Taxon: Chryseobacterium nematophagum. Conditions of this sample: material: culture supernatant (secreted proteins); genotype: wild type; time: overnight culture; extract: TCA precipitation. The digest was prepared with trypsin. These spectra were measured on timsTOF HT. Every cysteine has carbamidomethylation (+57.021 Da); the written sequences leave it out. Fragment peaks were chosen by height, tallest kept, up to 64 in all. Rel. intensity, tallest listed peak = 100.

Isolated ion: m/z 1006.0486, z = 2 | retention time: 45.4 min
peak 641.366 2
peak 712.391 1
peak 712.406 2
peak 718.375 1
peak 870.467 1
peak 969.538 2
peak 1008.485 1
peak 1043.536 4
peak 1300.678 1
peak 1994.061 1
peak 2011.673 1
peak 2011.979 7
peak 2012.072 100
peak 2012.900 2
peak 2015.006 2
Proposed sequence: GKGDVAIAGTVPLDIVNESR
Confidence: 60%
Competing matches: other, probability 40%
Identified fragments:
peak 641.366 2 = b7
peak 712.391 1 = none
peak 712.406 2 = b8
peak 718.375 1 = none
peak 870.467 1 = b10
peak 969.538 2 = b11
peak 1008.485 1 = none
peak 1043.536 4 = none
peak 1300.678 1 = none
peak 1994.061 1 = none
peak 2011.673 1 = none
peak 2011.979 7 = none
peak 2012.072 100 = none
peak 2012.900 2 = none
peak 2015.006 2 = none